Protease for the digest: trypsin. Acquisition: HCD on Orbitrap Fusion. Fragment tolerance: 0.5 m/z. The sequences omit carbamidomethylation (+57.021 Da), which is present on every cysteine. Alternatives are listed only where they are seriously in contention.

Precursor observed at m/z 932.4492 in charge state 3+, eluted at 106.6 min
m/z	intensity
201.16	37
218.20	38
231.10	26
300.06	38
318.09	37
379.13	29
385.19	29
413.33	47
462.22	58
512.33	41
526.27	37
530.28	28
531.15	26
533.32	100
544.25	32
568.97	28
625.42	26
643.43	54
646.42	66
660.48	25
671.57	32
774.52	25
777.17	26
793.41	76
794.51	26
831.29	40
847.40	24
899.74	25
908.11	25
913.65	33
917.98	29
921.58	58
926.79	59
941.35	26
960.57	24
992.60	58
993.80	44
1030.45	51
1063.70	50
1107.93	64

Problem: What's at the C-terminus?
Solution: It is lysine (K).

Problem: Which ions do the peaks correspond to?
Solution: 218.20 = y2+; 462.22 = y4+; 533.32 = y5+; 646.42 = y6+; 793.41 = y7+; 921.58 = y8+; 992.60 = y9+; 1063.70 = y10+; 231.10 = b2+; 318.09 = b3+; 530.28 = b5+; 774.52 = b7+; 831.29 = b8+; 960.57 = b9+; 512.33 = b5-H2O+; 926.79 = prec-H2O+++; 794.51 = y7+ M+1; 993.80 = y9+ M+1

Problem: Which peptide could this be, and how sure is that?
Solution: TESIVMIGEIGGSAEEEAAQFLADEAK 99%